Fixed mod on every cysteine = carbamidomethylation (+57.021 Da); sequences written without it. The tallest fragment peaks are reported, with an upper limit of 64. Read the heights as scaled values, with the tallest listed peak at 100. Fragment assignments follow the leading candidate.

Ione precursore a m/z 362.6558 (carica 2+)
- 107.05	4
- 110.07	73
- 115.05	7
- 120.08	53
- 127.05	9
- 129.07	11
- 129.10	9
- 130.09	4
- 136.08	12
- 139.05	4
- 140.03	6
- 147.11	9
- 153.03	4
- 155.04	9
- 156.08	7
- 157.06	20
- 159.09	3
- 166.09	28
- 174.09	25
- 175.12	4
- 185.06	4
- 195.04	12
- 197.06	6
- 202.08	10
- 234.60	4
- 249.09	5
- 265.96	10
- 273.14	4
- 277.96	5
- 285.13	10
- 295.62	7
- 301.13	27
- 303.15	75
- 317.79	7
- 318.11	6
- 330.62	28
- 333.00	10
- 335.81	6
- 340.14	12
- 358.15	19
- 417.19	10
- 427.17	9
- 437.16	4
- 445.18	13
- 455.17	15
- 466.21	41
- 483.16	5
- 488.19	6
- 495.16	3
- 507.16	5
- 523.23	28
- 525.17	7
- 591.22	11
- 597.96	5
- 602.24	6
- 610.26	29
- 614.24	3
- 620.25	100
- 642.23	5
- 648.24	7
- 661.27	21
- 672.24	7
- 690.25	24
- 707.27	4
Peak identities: {"175.12": "y1", "466.21": "y4", "523.23": "y5", "610.26": "y6", "115.05": "b2", "202.08": "b3", "174.09": "a3"}
Leading candidate: GGSGGSM[Oxidation]R
Match confidence: 0.60
Competing matches: GGSTCSR - 0.35
More than one peptide fits the precursor and some of the fragments.
Measured neutral mass: 723.297 Da

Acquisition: The sample analysed here came from Mus musculus. Testis lysate immunoprecipitated with anti-DNALI1 antibody and protein A/G beads; eluates acetone-precipitated, trypsin-digested; nanoLC on C18 PepMap 25 cm column, 53 min gradient, Orbitrap Fusion, HCD data-dependent acquisition. Peptides were generated by digestion with trypsin. The peak lists were processed by MaxQuant, which moves fragments of known charge to their 1+ m/z.